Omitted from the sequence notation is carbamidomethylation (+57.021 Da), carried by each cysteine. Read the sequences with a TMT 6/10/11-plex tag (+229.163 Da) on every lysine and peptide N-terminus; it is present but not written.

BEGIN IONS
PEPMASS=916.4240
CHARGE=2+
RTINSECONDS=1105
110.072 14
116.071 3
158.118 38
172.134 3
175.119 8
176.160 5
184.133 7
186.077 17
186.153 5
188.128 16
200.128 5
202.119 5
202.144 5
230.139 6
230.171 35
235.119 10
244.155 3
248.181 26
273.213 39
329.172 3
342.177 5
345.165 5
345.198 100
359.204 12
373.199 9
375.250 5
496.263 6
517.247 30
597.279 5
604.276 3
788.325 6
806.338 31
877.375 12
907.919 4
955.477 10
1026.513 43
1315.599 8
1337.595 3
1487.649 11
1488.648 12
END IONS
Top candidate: N[+0.9840]GDSSDAPAYGAHPSR
ID confidence: very high
Theoretical neutral mass: 1830.8336 Da
Explained intensity: 64%
Bond coverage: 8 of 15
From protein: Torsin-1A-interacting protein 1 (Tor1aip1, Q921T2)
Organism: Mus musculus
Measured neutral mass: 1830.833 Da
Stretches of unproven order: G2-D3, S5-D6, P8-A12, P14-S15
Marked peaks:
345.198	b1+
1026.513	y10+
230.171	whole tag
806.338	b6+
517.247	b3+
110.072	immonium H
359.204	y3+
1488.648	y15+ iso1
877.375	b7+
1487.649	y15+
955.477	y9+
235.119	internal HP
1315.599	y13+
175.119	y1+
788.325	b6-H2O+
496.263	y4+
597.279	internal PAYGAH
342.177	y3-NH3+
907.919	precursor-NH3++
604.276	b4+

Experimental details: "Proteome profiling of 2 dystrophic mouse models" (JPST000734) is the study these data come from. The sample was obtained from Mus musculus. Recorded for this sample: strain: C57BL/6 background; material: tibialis anterior muscle; health: mixed: healthy and Duchenne muscular dystrophy models; time: 80 weeks of age; multiplexed genotypes: wild type, mdx, mdx52 (3 mice each); fraction: IEF fraction 27. The digestion used trypsin. The measurements used Q Exactive as the mass spectrometer and HCD for fragmentation.